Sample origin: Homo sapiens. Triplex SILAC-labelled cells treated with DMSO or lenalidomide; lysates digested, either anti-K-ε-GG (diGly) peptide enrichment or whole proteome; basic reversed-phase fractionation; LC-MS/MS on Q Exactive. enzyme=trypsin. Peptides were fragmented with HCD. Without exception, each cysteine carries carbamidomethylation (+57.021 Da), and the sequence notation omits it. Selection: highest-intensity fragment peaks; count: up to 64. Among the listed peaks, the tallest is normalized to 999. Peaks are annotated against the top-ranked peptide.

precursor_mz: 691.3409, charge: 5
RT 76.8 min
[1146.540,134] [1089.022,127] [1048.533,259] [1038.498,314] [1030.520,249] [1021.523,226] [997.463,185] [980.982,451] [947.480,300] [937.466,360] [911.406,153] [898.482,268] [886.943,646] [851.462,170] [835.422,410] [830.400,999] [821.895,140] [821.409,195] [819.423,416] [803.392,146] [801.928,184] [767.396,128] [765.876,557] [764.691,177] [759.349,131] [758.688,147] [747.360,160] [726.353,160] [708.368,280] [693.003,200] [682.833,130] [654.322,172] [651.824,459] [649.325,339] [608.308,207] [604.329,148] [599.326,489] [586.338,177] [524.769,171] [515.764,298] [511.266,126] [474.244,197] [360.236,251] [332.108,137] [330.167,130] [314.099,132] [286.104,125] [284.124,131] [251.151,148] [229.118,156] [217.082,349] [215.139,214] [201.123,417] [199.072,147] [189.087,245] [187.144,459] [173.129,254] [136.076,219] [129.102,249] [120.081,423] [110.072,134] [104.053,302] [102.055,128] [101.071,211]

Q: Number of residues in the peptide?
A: 32 residues long.

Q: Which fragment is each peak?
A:
Imm-Q: 101.071
Imm-E: 102.055
Imm-H: 110.072
Imm-F: 120.081
a2: 173.129
int TL-CO: 187.144
int ST: 189.087
int DT-H2O: 199.072
b2: 201.123
int TL: 215.139
int DT: 217.082
int LD: 229.118
int DTD-H2O: 314.099
int TLD: 330.167
int DTD: 332.108
y3: 360.236
b8++: 474.244
y10++: 511.266
b9-H2O++: 515.764
b9++: 524.769
y12++: 608.308
y6: 649.325
y13++: 651.824
y19+++: 654.322
y14++: 708.368
y21+++: 726.353
y22+++: 764.691
y15++: 765.876
b7: 819.423
y16-NH3++: 821.895
y16++: 830.400
y8: 835.422
y17++: 886.943
y18++: 937.466
b8: 947.480
y19++: 980.982
y10: 1021.523
b9-H2O: 1030.520
y20++: 1038.498
b9: 1048.533
y21++: 1089.022
y22++: 1146.540

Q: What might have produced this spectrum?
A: LSVKDFEQTLDTDSTLEDLSGHSVSVSSDKGR
P(correct): 99%
Not ruled out: none close